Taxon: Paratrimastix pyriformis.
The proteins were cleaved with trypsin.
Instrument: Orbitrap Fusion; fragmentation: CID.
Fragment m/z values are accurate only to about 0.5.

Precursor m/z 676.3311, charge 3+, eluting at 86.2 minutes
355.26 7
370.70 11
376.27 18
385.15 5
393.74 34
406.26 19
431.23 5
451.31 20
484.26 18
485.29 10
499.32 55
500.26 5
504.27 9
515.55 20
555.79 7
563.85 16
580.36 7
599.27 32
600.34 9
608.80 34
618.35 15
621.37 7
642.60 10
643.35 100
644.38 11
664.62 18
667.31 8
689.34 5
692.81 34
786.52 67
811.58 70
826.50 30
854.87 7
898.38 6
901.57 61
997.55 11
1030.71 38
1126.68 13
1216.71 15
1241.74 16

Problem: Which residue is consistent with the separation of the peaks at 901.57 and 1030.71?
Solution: Subtraction gives 129.14, which matches the residue mass of glutamate (E) (129.04).

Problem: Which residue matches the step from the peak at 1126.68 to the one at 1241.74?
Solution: The interval measures 115.06 and matches aspartate (D), residue mass 115.03.

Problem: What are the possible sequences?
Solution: [TMT6plex]-DGIQPAWEDPANQGSGR (0.99)

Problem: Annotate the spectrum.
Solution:
| m/z | ion |
|---|---|
| 643.35 | b4 |
| 811.58 | b6 |
| 786.52 | y8 |
| 901.57 | y9 |
| 1030.71 | y10 |
| 692.81 | y13++ |
| 608.80 | y11++ |
| 393.74 | y8++ |
| 826.50 | b13++ |
| 515.55 | b3 |
| 451.31 | y9++ |
| 376.27 | y4 |
| 1241.74 | b9 |
| 563.85 | b8++ |
| 1216.71 | y11 |
| 618.35 | y6 |
| 1126.68 | b8 |
| 997.55 | b7 |
| 504.27 | y5 |
| 621.37 | b9++ |
| 854.87 | b14++ |
| 898.38 | b15++ |
| 689.34 | y7 |

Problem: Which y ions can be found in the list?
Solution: y4, y5, y6, y7, y8, y9, y10, y11 and y13.

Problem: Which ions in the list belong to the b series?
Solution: b3, b4, b6, b7, b8, b9, b13, b14 and b15.

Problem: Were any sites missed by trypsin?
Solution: Missed sites: 0.

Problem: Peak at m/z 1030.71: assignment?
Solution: m/z 1030.71 is assigned as y10, that is, the last 10 residues (EDPANQGSGR), charge 1+.